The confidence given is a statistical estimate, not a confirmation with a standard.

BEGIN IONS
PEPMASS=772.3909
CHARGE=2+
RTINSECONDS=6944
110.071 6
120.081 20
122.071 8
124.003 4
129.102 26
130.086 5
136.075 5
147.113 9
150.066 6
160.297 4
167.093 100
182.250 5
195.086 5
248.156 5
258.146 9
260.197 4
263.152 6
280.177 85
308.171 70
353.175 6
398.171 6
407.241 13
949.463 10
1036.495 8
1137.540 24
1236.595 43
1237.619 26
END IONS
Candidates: {"H[+57.0215]LVTSPTEEFAQK": "tentative, 50%", "[+57.0215]-HLVTSPTEEFAQK": "tentative, 40%"}
Assignments (top candidate): 110.071 -> imm H, 120.081 -> imm F, 129.102 -> y1-H2O, 130.086 -> y1-NH3, 147.113 -> y1, 167.093 -> a1, 258.146 -> y2-NH3, 280.177 -> a2, 308.171 -> b2, 407.241 -> b3, 949.463 -> y8, 1036.495 -> y9, 1137.540 -> y10

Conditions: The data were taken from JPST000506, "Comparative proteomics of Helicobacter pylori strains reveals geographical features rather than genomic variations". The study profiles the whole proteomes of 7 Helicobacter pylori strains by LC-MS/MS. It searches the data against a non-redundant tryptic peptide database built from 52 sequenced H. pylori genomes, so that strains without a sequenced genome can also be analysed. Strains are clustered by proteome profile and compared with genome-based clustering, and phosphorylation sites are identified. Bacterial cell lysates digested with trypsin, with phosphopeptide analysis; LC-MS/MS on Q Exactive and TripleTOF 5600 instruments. Sample details: organism: Helicobacter pylori. The digestion used trypsin.